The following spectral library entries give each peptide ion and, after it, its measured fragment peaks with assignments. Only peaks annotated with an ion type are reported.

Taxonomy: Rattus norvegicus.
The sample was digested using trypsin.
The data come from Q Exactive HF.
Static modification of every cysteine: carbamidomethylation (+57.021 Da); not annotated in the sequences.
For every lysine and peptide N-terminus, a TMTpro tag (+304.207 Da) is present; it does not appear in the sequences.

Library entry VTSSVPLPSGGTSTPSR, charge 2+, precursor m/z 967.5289
175.119 2 y1
305.214 5 whole tag
342.177 2 y3-NH3
359.204 3 y3
376.288 6 a1
404.283 16 b1
505.330 4 b2
592.362 4 b3
661.384 4 b4-H2O
679.394 14 b4
750.468 5 a5
760.452 8 b5-H2O
778.462 19 b5
946.458 14 y10
988.599 7 b7
1139.570 3 y12-NH3
1156.595 47 y12
1255.664 5 y13
1342.695 5 y14
1429.728 7 y15
1530.775 21 y16
1934.047 100 p
Confidence in the match: secure, 99%